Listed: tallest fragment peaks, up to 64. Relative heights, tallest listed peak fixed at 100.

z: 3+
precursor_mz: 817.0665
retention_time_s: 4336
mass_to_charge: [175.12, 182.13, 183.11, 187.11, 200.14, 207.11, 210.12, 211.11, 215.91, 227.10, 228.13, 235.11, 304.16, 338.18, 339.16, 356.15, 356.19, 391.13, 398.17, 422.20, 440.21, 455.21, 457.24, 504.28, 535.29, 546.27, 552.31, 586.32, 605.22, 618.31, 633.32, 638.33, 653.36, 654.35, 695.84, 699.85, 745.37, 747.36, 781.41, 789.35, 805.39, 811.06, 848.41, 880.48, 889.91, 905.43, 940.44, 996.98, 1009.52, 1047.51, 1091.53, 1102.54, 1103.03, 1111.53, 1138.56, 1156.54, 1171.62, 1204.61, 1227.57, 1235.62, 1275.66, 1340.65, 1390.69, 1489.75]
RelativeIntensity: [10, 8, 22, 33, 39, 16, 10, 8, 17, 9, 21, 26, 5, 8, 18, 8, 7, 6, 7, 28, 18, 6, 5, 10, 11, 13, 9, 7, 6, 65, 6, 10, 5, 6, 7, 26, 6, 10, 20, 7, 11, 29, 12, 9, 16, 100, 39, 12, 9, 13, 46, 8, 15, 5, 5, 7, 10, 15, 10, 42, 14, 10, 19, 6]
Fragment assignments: 175.12 -> y1 +R; 304.16 -> y2 +E; 504.28 -> y4 +SL; 633.32 -> y5 +E; 747.36 -> y6 +N; 848.41 -> y7 +T; 905.43 -> y8 +G; 1091.53 -> y9 +K(+58.01); 546.27 -> y9^2; 1204.61 -> y10 +L; 1275.66 -> y11 +A; 638.33 -> y11^2; 1390.69 -> y12 +D; 695.84 -> y12^2; 1489.75 -> y13 +V; 745.37 -> y13^2; 889.91 -> y15^2 +C(+57.02)E; 940.44 -> y16^2 +T; 996.98 -> y17^2 +L; 1047.51 -> y18^2 +T; 1111.53 -> y19^2 +Q; 228.13 -> b2 +QV; 356.19 -> b3 +Q; 457.24 -> b4 +T; 1103.03 -> y19-NH3^2; 210.12 -> b2-H2O; 211.11 -> b2-NH3; 338.18 -> b3-H2O; 339.16 -> b3-NH3; 440.21 -> b4-NH3; 552.31 -> b5-H2O; 653.36 -> b6-H2O; 1227.57 -> b11-H2O; 1340.65 -> b12-H2O; 200.14 -> a2; 811.06 -> precursor-H2O^3; 391.13 -> internal TC(+57.02)E
What it could be:
- QVQTLTC(+57.02)EVDALK(+58.01)GTNESLER (favoured)

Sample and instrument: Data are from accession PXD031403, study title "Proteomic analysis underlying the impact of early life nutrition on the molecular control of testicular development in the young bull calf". Material from Bos taurus was analysed. Sample conditions: material: testes parenchyma. Proteins were subjected to digestion with trypsin. The measurements used Q Exactive as the mass spectrometer and HCD for fragmentation.